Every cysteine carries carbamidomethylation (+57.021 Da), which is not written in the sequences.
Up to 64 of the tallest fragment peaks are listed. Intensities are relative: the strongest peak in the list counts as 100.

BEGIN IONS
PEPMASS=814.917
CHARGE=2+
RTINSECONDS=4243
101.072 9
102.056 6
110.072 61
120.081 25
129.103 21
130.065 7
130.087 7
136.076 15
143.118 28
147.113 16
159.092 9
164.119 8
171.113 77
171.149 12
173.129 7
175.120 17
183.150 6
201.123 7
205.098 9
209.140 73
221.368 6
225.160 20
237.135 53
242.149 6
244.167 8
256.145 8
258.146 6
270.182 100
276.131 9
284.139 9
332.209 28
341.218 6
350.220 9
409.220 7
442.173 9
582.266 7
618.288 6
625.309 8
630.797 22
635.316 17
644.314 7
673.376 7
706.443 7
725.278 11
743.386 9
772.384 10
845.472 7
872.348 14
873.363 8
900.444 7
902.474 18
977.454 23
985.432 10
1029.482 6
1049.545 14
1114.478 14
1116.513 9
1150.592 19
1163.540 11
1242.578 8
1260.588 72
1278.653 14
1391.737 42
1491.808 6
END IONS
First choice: HVLQTFGPIPEFSR as its M+1 isotope
Estimated probability: 0.90
Calculated mass: 1626.8518 Da
Matched intensity: 38%
Backbone bonds with an ion: 8 of 13
Measured neutral mass: 1627.819 Da (M+1 peak)
Residues whose order the peaks leave open: H1-V2, G7-I9, P10-E11, F12-S13
Peak assignments: Imm-Q 101.072; Imm-E 102.056; Imm-H 110.072; Imm-F 120.081; y(1) 175.120; a(2) 209.140; b(2) 237.135; b(3)-H2O 332.209; internal VLQ 341.218; b(3) 350.220; y(3) 409.220; y(5)-NH3 618.288; y(5) 635.316; y(8) 902.474; y(9) 1049.545; y(10) 1150.592; y(11) 1278.653; y(12) 1391.737

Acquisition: The material is from Homo sapiens. Sample details: material: liver tissue; method: LC-MS/MS, Q Exactive HF. Digested with trypsin. The fragments were produced by HCD.